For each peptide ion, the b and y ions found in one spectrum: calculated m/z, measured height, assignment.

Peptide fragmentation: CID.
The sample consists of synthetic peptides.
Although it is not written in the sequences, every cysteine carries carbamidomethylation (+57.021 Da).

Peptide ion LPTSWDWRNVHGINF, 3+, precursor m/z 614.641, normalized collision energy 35
(211.144,4) "b2+", (280.129,6) "y2+", (450.235,3) "y4+", (521.759,9) "b8++", (571.796,100) "y9++", (578.780,3) "b9++", (587.294,12) "y5+", (629.310,3) "y10++", (696.844,12) "b11++", (700.330,49) "b6+",
(722.349,10) "y11++", (725.355,17) "b12++", (765.865,10) "y12++", (781.897,29) "b13++", (816.389,87) "y13++", (838.918,25) "b14++", (864.916,49) "y14++"

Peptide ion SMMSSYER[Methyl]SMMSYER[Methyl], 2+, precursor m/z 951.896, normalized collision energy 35
(318.177,3) "y2+", (350.120,2) "b3+", (437.152,3) "b4+", (481.241,7) "y3+", (493.707,4) "b8++", (524.184,1) "b5+", (537.223,5) "b9++", (544.255,70) "y8++", (568.273,20) "y4+", (602.743,2) "b10++",
(608.776,5) "y9++", (668.264,6) "b11++", (687.248,8) "b6+", (690.308,7) "y10++", (699.313,34) "y5+", (711.780,4) "b12++", (733.824,18) "y11++", (777.340,8) "y12++", (793.311,8) "b13++", (816.290,10) "b7+",
(830.354,36) "y6+", (842.860,6) "y13++", (908.380,16) "y14++", (917.386,90) "y7+", (986.407,21) "b8+", (1073.439,13) "b9+", (1087.502,4) "y8+", (1204.479,25) "b10+", (1335.520,41) "b11+", (1379.608,2) "y10+",
(1422.552,20) "b12+", (1585.615,21) "b13+", (1684.713,3) "y13+", (1714.658,100) "b14+"

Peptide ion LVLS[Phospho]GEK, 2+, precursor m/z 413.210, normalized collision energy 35
(147.113,18) "y1+", (213.160,59) "b2+", (250.591,2) "y4++", (276.155,8) "y2+", (307.133,8) "y5++", (326.244,6) "b3+", (333.177,2) "y3+", (356.667,52) "y6++", (493.242,2) "b4+", (500.175,3) "y4+",
(550.264,11) "b5+", (613.259,100) "y5+", (679.306,18) "b6+", (712.328,8) "y6+"